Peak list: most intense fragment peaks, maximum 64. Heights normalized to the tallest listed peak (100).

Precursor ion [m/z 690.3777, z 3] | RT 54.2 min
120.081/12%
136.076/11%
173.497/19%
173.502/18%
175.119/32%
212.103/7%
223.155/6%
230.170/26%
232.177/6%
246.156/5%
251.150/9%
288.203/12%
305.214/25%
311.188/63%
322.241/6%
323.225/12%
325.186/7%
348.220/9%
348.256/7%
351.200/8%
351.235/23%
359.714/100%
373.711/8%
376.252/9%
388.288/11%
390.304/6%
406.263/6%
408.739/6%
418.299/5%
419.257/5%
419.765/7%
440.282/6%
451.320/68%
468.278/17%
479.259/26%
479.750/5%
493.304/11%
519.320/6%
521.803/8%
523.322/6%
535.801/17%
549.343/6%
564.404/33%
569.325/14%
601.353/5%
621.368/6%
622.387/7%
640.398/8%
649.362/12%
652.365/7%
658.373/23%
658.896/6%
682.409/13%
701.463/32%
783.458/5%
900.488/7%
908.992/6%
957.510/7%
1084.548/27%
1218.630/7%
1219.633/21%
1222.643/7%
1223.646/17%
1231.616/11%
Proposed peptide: [TMTpro]-YTLTEGDFHHLK[TMTpro], almost certain
PTMs: a TMTpro tag on the N-terminus and a TMTpro tag on K12; Calculated mass: 2068.1239 Da; Precursor mass error: -6.1 ppm; Explained intensity: 33%; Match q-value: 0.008; Protein match: CACN subunit beta associated regulatory protein (Cbarp, F1MAS1); Order taken from the database: E5-D7
Interpreted peaks: 120.081: F immonium | 136.076: Y immonium | 305.214: cleaved tag | 351.235: y3²⁺ | 419.765: y4²⁺ | 440.282: a1 | 451.320: y1 | 468.278: b1 | 493.304: y5²⁺ | 564.404: y2 | 569.325: b2 | 682.409: b3 | 701.463: y3 | 783.458: b4 | 1084.548: b7 | 1231.616: b8

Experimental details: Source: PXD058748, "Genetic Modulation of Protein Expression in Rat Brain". The origin of the sample is Rattus norvegicus. Sample details: material: whole brain. Enzyme: trypsin. Instrument and fragmentation method: Orbitrap Fusion, HCD.